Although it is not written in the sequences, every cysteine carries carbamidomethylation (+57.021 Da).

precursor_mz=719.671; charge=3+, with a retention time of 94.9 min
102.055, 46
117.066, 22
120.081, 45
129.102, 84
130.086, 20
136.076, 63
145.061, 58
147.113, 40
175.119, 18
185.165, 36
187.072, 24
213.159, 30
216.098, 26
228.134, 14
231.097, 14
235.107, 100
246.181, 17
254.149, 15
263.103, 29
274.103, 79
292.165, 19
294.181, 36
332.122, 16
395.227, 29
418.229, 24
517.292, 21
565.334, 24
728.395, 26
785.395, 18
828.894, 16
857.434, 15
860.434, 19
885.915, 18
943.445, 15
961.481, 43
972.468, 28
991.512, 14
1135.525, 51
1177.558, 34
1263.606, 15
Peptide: SGELNTEYKYDEYGLTFK
Match confidence: 99%
Also possible: none
Modified residues: none
Formula: C98H141N21O34
Calculated mass: 2155.9950 Da
Intensity explained: 64%
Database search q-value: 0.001
Protein match: Voltage-dependent anion-selective channel protein 2 (DPMN_181893, A0A9D4DEK2)
Cleavage: one end was not made by the enzyme
Interpreted peaks:
  147.11 y1
  294.18 y2
  395.23 y3
  565.33 y5
  728.40 y6
  857.43 y7
  972.47 y8
  1135.53 y9
  1263.61 y10
  828.89 y13++
  885.92 y14++
  145.06 b2
  274.10 b3
  129.10 y1-H2O
  130.09 y1-NH3
  117.07 a2
  187.07 internal-GE
  216.10 internal-NT
  228.13 internal-LN
  231.10 internal-TE
  292.17 internal-YK
  102.06 imm E
  120.08 imm F
  136.08 imm Y

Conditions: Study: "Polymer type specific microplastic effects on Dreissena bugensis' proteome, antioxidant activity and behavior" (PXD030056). This one is from Dreissena rostriformis bugensis. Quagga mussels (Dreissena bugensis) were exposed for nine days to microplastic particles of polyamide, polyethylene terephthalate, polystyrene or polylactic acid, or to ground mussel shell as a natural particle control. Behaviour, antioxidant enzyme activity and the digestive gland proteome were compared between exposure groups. Sample details: material: digestive gland. The enzyme used for digestion was trypsin. What were the spectra measured on? Q Exactive HF-X.